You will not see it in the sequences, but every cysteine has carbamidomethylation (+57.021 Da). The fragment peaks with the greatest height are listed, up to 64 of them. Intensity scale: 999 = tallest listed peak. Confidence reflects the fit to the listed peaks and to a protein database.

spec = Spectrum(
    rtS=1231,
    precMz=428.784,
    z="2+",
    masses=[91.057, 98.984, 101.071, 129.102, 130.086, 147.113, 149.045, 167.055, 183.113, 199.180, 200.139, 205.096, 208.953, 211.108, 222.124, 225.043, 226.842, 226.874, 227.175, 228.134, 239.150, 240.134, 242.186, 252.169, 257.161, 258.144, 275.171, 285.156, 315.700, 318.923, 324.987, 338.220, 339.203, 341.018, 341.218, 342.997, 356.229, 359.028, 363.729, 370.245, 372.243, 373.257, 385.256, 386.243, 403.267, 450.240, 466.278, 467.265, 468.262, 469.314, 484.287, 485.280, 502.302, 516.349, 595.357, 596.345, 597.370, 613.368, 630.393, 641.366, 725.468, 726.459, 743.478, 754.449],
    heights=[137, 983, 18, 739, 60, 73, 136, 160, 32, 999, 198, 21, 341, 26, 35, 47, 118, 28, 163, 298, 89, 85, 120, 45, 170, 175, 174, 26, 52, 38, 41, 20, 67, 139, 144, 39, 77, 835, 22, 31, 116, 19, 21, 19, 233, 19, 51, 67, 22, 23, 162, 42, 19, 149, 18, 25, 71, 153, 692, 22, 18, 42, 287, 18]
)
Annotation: 147.113 is y1 +K; 275.171 is y2 +Q; 403.267 is y3 +K; 516.349 is y4 +L; 630.393 is y5 +N; 315.700 is y5++; 743.478 is y6 +I; 372.243 is y6++; 227.175 is b2 +II; 341.218 is b3 +N; 129.102 is y1-H2O; 130.086 is y1-NH3; 257.161 is y2-H2O; 258.144 is y2-NH3; 385.256 is y3-H2O; 386.243 is y3-NH3; 613.368 is y5-NH3; 363.729 is y6-NH3++; 199.180 is a2; 356.229 is NLK internal; 370.245 is LKQ internal; 469.314 is INLK internal; 484.287 is NLKQ internal; 101.071 is Imm-Q
What it could be:
#1 IINLKQK | firm
Molecular formula: C39H73N11O10 | Explained intensity: 51% | Residues the ladder does not order: none

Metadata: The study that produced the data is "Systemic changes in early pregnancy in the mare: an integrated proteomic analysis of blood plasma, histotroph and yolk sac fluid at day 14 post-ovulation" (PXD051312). The analysed material came from Equus caballus. For digestion, trypsin was used. The fragments were produced by HCD.